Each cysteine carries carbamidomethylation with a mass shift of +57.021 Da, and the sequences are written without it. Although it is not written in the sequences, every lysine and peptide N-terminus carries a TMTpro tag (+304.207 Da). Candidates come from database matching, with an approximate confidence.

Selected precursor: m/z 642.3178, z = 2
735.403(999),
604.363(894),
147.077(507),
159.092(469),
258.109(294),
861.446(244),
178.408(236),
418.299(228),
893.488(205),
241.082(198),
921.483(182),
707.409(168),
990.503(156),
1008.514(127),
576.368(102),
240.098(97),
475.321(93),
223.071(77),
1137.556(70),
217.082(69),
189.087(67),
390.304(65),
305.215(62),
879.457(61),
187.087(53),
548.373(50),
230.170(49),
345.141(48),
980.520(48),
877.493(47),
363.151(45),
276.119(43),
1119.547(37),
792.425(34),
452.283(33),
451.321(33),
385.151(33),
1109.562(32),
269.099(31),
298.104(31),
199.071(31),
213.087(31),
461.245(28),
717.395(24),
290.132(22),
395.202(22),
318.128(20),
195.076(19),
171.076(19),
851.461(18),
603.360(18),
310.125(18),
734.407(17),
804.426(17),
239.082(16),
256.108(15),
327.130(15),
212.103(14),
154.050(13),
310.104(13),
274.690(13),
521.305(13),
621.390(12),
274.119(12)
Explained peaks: 147.08 y_1 +Q; 276.12 y_2 +E; 363.15 y_3 +S; 418.30 b_1 +L; 475.32 b_2 +G; 604.36 b_3 +E; 735.40 b_4 +M; 921.48 b_5 +W; 1008.51 b_6 +S; 1137.56 b_7 +E; 258.11 y_2-H2O; 345.14 y_3-H2O; 717.40 b_4-H2O; 990.50 b_6-H2O; 1119.55 b_7-H2O; 390.30 a_1; 576.37 a_3; 707.41 a_4; 893.49 a_5; 980.52 a_6; 1109.56 a_7; 189.09 int. SE-CO; 199.07 int. SE-H2O; 217.08 int. SE; 256.11 int. WS-H2O; 274.12 int. WS; 290.13 int. MW-CO; 318.13 int. MW; 159.09 imm(W); 305.22 tag ion
Candidates:
* LGEMWSEQ (99%)
Molecular formula: C50[13C]7H87N11[15N]2O18S
Intensity explained: 76%
Protein: High mobility group protein B2 (HMGB2, P26583)
Residues: 129-136
Neutral mass: 1282.621 Da
Stretches of unproven order: none

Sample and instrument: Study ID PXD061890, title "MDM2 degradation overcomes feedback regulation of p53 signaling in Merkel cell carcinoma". Sample: Homo sapiens. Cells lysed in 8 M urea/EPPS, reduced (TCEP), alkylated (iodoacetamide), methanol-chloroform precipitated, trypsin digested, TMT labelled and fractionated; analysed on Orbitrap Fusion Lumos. Proteins were proteolysed with trypsin. Instrument: Orbitrap Fusion Lumos, HCD.